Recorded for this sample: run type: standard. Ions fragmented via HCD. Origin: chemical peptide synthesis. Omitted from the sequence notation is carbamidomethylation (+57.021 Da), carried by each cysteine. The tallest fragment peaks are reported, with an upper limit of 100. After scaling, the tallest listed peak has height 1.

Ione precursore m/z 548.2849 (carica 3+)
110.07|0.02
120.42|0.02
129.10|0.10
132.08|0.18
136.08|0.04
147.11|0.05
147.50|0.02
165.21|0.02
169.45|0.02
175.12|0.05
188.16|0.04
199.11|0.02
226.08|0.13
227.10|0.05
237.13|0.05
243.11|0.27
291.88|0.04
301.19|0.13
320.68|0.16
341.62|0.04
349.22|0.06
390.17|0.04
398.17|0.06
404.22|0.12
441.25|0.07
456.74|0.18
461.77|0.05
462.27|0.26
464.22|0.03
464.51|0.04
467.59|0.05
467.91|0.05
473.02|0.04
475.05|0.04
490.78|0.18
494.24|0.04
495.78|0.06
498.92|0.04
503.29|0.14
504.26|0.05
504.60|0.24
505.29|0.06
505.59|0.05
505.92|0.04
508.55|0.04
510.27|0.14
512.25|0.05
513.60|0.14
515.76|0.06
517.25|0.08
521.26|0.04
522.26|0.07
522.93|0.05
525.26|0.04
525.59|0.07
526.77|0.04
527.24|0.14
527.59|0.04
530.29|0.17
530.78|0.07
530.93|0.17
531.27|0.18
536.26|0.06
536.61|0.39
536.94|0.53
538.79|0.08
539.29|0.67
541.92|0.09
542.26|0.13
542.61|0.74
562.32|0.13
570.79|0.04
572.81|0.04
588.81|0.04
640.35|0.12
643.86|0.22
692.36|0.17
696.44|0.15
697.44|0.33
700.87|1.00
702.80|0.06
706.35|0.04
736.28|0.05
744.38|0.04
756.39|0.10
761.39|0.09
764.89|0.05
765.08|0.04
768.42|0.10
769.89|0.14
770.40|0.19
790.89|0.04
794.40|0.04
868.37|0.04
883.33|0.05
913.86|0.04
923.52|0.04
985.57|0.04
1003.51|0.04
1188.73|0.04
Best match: NQNYNKLQHVQTR
P(correct): 0.99
Alternatives: none
Mods: none
Elemental formula: C69H111N25O22
Calculated monoisotopic mass: 1641.8336 Da
Cleavages seen: 11 of 12
Precursor neutral mass: 1641.833 Da
Residues whose order the peaks leave open: Q11-T12
Peak annotations:
- 175.12: y(1)
- 404.22: y(3)
- 503.29: y(4)
- 640.35: y(5)
- 320.68: y(5)^2
- 768.42: y(6)
- 441.25: y(7)^2
- 505.29: y(8)^2
- 562.32: y(9)^2
- 643.86: y(10)^2
- 700.87: y(11)^2
- 467.59: y(11)^3
- 510.27: y(12)^3
- 243.11: b(2)
- 1003.51: b(8)
- 570.79: b(9)^2
- 692.36: y(11)-17^2
- 756.39: y(12)-17^2
- 226.08: b(2)-17
- 542.61: prec-17^3
- 110.07: H immonium
- 136.08: Y immonium